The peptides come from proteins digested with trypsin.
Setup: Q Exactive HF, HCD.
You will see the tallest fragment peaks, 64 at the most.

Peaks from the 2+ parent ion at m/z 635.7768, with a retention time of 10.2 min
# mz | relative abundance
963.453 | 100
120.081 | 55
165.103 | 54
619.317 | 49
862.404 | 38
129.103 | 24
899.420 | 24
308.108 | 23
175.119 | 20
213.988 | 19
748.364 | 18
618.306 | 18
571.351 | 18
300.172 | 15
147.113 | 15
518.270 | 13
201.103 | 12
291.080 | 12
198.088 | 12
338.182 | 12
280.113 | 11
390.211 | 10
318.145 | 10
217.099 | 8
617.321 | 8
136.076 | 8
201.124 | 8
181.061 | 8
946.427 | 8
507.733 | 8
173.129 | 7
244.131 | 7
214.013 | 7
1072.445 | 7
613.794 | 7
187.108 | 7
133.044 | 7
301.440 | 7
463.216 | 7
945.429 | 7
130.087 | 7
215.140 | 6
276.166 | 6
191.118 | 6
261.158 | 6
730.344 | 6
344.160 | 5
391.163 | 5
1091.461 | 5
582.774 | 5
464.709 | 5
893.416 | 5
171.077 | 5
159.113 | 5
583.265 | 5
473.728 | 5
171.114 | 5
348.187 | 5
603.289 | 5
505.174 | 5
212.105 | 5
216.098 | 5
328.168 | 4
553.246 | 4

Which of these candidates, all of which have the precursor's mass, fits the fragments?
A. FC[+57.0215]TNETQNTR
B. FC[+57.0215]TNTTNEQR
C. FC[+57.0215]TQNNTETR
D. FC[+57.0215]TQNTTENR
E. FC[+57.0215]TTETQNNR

FC[+57.0215]TNETQNTR, labeled A. b and y ions matched in the spectrum: 9 for A, 5 for B, 5 for C, 4 for D and 4 for E.

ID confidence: 99%
Peak labels: 120.081 imm. F | 133.044 imm. C(cam) | 175.119 y1 | 198.088 int TN-18 | 216.098 int TN | 276.166 y2 | 280.113 a2 | 308.108 b2 | 344.160 int TQN | 390.211 y3 | 505.174 int C[+57.0215]TNE | 518.270 y4 | 619.317 y5 | 730.344 y6-18 | 748.364 y6 | 862.404 y7 | 946.427 y8-17 | 963.453 y8